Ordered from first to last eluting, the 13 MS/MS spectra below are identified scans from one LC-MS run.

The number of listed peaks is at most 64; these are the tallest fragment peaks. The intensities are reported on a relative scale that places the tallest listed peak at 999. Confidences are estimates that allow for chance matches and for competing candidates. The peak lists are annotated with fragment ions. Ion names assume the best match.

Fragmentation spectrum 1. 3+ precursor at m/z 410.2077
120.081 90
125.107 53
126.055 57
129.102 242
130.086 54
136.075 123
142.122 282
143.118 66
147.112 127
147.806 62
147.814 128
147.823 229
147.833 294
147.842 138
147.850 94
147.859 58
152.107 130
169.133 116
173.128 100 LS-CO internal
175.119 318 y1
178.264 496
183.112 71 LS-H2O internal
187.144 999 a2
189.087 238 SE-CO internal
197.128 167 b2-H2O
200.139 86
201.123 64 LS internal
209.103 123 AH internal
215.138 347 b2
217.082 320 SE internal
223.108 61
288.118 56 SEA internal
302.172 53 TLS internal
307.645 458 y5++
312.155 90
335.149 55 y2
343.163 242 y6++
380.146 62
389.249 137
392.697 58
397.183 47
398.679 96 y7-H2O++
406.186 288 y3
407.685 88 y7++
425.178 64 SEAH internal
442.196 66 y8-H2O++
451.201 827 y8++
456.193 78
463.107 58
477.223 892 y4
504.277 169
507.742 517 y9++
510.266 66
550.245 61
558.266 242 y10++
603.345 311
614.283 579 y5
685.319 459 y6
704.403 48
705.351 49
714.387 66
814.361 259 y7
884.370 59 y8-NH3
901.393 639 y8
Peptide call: LTLSEAHAAC[+57.0215]R
Conf.: 0.99
Not ruled out: none close
Elemental formula: C50H85N17O17S; Error: -1.4 ppm; Backbone bonds with an ion: 10 of 10

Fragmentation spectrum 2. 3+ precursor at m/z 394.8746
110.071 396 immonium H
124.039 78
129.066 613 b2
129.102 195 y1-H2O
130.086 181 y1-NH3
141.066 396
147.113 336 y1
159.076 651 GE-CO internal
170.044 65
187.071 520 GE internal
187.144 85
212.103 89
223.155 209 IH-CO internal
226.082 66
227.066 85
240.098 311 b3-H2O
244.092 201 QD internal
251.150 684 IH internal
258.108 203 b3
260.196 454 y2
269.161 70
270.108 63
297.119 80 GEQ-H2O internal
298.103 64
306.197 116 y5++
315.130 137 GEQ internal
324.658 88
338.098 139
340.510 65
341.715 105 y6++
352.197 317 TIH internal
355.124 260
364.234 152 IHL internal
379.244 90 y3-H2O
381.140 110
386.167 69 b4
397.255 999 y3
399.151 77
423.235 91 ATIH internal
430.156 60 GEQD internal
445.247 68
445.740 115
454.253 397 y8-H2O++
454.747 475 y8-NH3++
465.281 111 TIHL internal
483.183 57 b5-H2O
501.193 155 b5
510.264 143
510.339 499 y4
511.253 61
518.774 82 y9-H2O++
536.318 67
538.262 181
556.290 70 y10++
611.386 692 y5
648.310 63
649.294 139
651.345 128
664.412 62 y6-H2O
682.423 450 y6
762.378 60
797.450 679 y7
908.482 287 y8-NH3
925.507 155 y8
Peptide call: AGEQDATIHLK
Conf.: 0.99
Not ruled out: none close
Elemental formula: C50H83N15O18; Error: -1.8 ppm; Backbone bonds with an ion: 10 of 10

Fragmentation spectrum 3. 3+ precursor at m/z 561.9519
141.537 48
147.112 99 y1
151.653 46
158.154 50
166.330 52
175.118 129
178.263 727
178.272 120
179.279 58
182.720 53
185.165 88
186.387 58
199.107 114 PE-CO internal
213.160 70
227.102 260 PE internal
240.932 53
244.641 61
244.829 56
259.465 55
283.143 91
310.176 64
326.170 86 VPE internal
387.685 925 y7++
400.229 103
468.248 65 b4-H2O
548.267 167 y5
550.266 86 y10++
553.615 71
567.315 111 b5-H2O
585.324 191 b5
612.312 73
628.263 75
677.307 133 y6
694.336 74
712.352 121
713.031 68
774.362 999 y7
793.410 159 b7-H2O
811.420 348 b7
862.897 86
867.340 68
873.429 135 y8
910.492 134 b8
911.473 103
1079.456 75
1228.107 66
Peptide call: EKEVVPEVPEEQGSK
Conf.: 0.90
Not ruled out: none close
Elemental formula: C72H118N18O28; Error: -1.4 ppm; Backbone bonds with an ion: 6 of 14

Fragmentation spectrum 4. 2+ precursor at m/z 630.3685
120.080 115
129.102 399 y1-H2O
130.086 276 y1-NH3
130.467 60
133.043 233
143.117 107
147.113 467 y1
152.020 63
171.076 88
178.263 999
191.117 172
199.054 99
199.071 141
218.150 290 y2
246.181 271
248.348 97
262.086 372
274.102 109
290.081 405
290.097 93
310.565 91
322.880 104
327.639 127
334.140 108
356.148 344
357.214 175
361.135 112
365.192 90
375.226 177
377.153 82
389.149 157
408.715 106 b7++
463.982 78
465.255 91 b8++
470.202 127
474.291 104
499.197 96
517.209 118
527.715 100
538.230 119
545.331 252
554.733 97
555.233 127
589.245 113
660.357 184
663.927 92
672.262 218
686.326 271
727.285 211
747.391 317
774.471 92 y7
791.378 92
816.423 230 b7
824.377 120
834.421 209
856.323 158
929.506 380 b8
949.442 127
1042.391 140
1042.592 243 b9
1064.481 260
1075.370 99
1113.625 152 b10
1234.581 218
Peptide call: SRLETTQLLAK
Conf.: 0.99
Not ruled out: none close
Elemental formula: C54H98N16O18; Error: -1.6 ppm; Backbone bonds with an ion: 5 of 10

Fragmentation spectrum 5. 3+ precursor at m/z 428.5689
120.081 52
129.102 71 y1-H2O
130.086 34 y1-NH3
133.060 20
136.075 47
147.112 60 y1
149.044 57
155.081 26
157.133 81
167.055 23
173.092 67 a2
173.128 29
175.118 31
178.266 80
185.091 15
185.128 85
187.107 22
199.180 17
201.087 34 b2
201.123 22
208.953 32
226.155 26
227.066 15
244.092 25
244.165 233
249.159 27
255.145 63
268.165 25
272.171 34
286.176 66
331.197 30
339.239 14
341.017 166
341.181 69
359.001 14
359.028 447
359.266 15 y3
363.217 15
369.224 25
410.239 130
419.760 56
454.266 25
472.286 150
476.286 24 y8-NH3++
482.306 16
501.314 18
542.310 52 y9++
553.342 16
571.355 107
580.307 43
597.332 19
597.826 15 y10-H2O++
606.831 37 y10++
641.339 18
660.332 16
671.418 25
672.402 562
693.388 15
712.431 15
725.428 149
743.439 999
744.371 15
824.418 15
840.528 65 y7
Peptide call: AEDQPIRDVLK
Conf.: 0.90
Not ruled out: none close
Elemental formula: C55H94N16O19; Error: -2.5 ppm; Backbone bonds with an ion: 5 of 10

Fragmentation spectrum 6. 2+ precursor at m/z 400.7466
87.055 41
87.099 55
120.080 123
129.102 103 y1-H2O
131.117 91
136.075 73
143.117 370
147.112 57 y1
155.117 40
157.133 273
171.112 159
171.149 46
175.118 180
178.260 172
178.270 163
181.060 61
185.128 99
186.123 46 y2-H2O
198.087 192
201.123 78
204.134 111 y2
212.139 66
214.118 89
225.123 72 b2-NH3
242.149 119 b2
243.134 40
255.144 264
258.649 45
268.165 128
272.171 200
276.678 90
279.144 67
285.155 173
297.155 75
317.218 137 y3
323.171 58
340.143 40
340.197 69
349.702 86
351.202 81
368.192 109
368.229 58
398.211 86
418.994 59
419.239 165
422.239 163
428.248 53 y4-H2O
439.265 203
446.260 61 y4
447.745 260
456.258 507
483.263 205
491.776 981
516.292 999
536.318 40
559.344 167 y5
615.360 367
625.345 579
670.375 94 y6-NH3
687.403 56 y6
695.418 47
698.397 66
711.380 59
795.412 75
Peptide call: LQIEIGK
Conf.: 0.85
Not ruled out: LQIELGK [0.05]
Elemental formula: C36H65N9O11; Error: -2.1 ppm; Backbone bonds with an ion: 6 of 6

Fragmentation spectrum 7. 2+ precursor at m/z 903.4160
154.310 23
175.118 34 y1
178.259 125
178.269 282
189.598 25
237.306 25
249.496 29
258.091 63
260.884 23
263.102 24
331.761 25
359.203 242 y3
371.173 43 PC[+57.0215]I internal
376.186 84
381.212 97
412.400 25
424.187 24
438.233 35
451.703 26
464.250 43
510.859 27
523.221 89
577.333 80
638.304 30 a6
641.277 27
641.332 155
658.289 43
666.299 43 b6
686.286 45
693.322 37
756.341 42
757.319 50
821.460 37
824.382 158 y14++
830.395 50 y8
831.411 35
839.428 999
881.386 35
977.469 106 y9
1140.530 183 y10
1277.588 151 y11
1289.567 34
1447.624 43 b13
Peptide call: SAPC[+57.0215]IHYFTGTPDPSR
Conf.: 0.90
Not ruled out: none close
Elemental formula: C79H116N22O25S; Error: -1.6 ppm; Backbone bonds with an ion: 7 of 15

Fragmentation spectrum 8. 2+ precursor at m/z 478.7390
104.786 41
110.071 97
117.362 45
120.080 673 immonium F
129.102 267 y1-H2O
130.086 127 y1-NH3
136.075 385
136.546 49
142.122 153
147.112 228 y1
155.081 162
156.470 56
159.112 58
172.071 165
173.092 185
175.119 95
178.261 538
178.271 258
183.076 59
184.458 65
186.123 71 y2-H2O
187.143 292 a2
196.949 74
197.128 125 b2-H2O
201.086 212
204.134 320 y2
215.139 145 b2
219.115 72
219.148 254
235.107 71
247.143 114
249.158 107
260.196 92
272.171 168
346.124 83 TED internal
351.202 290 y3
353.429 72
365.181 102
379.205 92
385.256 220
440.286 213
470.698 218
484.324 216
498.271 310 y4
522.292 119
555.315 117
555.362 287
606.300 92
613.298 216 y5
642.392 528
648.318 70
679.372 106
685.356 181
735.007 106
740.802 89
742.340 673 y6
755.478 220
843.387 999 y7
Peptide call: ITEDFFGK
Conf.: 0.99
Not ruled out: none close
Elemental formula: C45H65N9O14; Error: -1.7 ppm; Backbone bonds with an ion: 7 of 7
Likely co-fragmented peptide: EALSAVLPR, charge 2, m/z 478.28; its peaks: y1 = 175.119; b2 = 201.086; y2 = 272.171; y3 = 385.256; y4 = 484.324; y5 = 555.362; y6 = 642.392; y7 = 755.478

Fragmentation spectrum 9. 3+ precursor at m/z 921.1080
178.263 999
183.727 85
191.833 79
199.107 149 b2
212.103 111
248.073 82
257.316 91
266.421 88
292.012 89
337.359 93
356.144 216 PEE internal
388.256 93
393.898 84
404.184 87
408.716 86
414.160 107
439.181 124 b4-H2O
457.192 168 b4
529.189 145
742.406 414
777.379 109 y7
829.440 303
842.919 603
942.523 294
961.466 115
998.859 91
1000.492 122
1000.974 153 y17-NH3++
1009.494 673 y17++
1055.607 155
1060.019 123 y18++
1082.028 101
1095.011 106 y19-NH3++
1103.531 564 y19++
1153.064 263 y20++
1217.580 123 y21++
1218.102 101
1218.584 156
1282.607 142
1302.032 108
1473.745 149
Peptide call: TPEEVSTPPEEDRLYLQTPTSSER
Conf.: 0.90
Not ruled out: none close
Elemental formula: C117H185N31O46; Error: -2.5 ppm; Backbone bonds with an ion: 7 of 23

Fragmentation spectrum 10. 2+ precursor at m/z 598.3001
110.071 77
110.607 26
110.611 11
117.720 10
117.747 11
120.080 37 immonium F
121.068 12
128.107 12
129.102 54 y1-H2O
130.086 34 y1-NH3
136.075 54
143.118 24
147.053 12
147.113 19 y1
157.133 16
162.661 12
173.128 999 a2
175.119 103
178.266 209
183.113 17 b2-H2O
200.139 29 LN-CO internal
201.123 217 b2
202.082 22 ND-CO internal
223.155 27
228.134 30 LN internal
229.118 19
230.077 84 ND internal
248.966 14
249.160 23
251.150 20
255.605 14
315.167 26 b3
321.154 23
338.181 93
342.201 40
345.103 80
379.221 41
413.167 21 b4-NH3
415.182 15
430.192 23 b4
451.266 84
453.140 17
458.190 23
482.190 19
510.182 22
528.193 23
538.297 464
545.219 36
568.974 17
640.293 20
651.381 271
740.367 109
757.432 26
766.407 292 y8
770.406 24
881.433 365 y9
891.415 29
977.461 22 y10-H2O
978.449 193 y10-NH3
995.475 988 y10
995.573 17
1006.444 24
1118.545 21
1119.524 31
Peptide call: SLNDAVFASGSK
Conf.: 0.90
Not ruled out: none close
Elemental formula: C51H82N14O19; Error: -2.0 ppm; Backbone bonds with an ion: 4 of 11

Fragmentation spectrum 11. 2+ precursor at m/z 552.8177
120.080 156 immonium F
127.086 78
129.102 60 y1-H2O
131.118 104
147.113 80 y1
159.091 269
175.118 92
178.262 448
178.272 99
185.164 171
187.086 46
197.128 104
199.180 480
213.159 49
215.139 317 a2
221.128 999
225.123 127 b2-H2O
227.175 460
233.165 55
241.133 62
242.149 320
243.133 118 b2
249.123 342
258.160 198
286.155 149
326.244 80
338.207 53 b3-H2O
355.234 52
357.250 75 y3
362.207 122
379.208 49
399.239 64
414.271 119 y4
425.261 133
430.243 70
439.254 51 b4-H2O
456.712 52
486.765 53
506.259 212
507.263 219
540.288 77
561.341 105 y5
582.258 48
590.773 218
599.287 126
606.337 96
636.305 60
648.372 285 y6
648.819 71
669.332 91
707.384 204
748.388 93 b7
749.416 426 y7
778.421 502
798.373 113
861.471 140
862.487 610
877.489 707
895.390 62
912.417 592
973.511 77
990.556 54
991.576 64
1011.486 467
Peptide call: ELLTSFGPLK
Conf.: 0.99
Not ruled out: none close
Elemental formula: C52H85N11O15; Error: -1.6 ppm; Backbone bonds with an ion: 7 of 9
Likely co-fragmented peptide: TFLVWVNEEDHLR, charge 3, m/z 553.28; its peaks: y1 = 175.118; b2 = 249.123; b3 = 362.207; y3 = 425.261; y4 = 540.288; y5 = 669.332; y6 = 798.373; y7 = 912.417; y8 = 1011.486

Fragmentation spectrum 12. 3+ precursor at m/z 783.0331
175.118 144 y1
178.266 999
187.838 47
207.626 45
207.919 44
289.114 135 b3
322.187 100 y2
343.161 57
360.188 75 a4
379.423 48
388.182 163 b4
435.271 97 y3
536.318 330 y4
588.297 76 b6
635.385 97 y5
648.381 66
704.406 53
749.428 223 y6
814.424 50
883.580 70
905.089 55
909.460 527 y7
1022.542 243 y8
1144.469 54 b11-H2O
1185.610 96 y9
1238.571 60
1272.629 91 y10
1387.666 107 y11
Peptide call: SSNVLSEDQDSYLC[+57.0215]NVTLFR
Conf.: 0.99
Not ruled out: none close
Elemental formula: C99H155N27O37S; Error: -1.0 ppm; Backbone bonds with an ion: 14 of 19

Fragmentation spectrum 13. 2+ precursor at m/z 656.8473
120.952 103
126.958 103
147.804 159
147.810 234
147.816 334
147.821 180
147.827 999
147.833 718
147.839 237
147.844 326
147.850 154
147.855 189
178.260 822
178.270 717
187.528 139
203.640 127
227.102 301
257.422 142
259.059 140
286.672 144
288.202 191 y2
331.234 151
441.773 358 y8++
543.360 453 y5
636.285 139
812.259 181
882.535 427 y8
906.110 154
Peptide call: [-17.0265]-QGFDPEIAALIR
Conf.: 0.90
Not ruled out: none close
Elemental formula: C60H93N15O18; Error: -1.7 ppm; Backbone bonds with an ion: 3 of 11

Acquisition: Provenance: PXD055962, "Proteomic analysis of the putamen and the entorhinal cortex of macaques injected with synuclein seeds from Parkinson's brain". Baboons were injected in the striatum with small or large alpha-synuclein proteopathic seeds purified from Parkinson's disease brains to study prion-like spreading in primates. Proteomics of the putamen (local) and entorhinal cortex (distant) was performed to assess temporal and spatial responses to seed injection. Experimental condition: organism: Papio (baboon). Proteolysis: trypsin. Instrument: Orbitrap Fusion Lumos; fragmentation: HCD.